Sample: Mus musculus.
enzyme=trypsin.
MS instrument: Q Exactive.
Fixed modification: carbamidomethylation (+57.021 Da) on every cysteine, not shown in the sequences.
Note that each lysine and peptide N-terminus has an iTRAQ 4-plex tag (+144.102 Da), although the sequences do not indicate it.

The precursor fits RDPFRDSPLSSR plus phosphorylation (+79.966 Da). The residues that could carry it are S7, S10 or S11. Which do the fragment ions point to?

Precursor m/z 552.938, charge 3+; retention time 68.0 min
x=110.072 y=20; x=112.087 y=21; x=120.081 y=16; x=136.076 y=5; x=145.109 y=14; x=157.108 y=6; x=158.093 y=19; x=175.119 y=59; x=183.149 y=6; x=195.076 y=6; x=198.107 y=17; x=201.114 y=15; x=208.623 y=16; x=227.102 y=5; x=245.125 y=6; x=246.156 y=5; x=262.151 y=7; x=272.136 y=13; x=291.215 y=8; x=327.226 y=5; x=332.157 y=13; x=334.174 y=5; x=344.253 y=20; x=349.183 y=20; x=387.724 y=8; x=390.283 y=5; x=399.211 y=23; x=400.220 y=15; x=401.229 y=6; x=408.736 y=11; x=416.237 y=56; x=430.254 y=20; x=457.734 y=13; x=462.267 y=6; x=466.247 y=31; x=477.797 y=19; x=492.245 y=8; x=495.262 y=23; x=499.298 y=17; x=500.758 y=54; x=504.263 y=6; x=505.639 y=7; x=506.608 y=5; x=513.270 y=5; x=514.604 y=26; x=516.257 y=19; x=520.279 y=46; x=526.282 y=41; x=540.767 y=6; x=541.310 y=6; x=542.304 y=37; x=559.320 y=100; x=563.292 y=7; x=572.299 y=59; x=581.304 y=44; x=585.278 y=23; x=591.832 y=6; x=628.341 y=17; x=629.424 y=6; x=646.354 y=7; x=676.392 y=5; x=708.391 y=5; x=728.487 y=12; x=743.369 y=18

y3 at 349.183, y4 at 462.267 and y5 at 559.320 can be explained by S7 but not by S10. ion(s): y2 at 262.151, y3 at 349.183 and y5 at 559.320 | fits: S7 | does not fit: S11. Modified at S7: RDPFRDS[Phospho]PLSSR.

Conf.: 99%
Annotated peaks: imm. R-NH3 at 112.087; imm. F at 120.081; cleaved tag at 145.109; y1-H2O at 157.108; y1-NH3 at 158.093; y1 at 175.119; b2(2+) at 208.623; y2-NH3 at 245.125; y2 at 262.151; int(RD) at 272.136; y3-NH3 at 332.157; y3 at 349.183; b2-NH3 at 399.211; b5-NH3(2+) at 400.220; int(PFR) at 401.229; b5(2+) at 408.736; b2 at 416.237; b6-NH3(2+) at 457.734; y4 at 462.267; b6(2+) at 466.247; b7-H3PO4(2+) at 500.758; int(DPFR) at 516.257; parent-H3PO4(3+) at 520.279; y5-H2O at 541.310; y5 at 559.320; y10-H3PO4(2+) at 572.299; y6-H3PO4 at 628.341; y7-H3PO4 at 743.369